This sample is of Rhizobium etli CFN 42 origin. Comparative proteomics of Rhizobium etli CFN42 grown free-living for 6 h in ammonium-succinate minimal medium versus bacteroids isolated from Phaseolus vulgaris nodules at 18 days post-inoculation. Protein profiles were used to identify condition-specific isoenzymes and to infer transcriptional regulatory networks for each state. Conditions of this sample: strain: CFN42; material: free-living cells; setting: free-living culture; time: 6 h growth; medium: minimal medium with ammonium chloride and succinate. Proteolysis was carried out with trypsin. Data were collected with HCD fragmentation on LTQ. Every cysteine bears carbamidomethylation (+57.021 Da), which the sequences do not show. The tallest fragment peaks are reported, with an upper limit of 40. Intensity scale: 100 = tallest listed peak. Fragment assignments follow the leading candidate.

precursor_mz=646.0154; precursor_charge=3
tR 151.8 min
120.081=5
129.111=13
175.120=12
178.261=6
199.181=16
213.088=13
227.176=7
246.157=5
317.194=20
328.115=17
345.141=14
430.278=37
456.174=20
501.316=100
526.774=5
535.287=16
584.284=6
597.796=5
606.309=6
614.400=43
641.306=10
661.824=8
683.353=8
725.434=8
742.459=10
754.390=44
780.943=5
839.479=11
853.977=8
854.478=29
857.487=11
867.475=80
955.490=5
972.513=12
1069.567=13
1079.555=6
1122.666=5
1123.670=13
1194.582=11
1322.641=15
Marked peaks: y5 at 501.316 | b8 at 867.475 | b7 at 754.390 | y6 at 614.400 | y4 at 430.278 | int PDDQ at 456.174 | y3 at 317.194 | int PDD at 328.115 | y10^2 at 535.287 | b12 at 1322.641 | y10 at 1069.567 | int PD at 213.088 | y1 at 175.120 | y9 at 972.513 | b11 at 1194.582 | y8 at 857.487 | y8-H2O at 839.479 | y7 at 742.459 | y7-NH3 at 725.434 | b6 at 683.353 | b12^2 at 661.824 | b10 at 1079.555 | y2 at 246.157 | imm F at 120.081 | y10-NH3^2 at 526.774 | y9-NH3 at 955.490 | b11^2 at 597.796
Candidate: IGLDHFALPDDQLAIAAR, probability 0.99
PTMs: none | Elemental formula: C87H138N24O26 | Theoretical neutral mass: 1935.0214 Da | Error: +1.5 ppm | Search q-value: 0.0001 | Protein's organism: Rhizobium etli | Residues the ladder does not order: I1-F6